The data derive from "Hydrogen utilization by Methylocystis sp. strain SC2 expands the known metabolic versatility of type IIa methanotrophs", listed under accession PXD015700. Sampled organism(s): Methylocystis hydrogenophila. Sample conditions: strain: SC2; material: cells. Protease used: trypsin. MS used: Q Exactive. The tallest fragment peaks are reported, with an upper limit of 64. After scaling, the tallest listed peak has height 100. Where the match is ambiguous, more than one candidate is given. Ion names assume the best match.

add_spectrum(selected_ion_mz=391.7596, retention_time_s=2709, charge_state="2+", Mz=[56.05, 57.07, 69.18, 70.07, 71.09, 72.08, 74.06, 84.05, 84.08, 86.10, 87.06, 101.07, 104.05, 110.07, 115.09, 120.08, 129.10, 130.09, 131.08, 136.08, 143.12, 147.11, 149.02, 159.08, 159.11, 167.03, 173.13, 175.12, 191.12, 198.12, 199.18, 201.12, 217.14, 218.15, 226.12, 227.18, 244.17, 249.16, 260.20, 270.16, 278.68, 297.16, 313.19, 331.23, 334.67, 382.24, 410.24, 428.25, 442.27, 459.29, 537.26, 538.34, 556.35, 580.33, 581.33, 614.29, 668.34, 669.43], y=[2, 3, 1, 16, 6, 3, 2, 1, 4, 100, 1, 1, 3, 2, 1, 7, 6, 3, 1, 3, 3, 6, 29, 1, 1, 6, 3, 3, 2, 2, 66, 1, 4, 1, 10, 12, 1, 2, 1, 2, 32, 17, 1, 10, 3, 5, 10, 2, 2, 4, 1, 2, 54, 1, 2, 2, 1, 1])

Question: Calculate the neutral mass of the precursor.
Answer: Neutral mass = 2 × (m/z − 1.00728) = 781.505 Da.

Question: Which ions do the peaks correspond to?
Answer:
- imm. P, 70.07
- imm. Q-NH3, 84.05
- imm. K-NH3, 84.08
- imm. L/I, 86.10
- imm. Q, 101.07
- y1-H2O, 129.10
- y1-NH3, 130.09
- y1, 147.11
- internal PQ-CO, 198.12
- a2, 199.18
- internal PQ, 226.12
- b2, 227.18
- y2, 260.20
- y5-NH3^2+, 270.16
- y5^2+, 278.68
- internal PQA, 297.16
- internal QAL, 313.19
- y3, 331.23
- internal LPQA, 410.24
- y4-NH3, 442.27
- y4, 459.29
- y5, 556.35
- y6, 669.43

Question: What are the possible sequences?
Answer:
* LLPQALK (99%)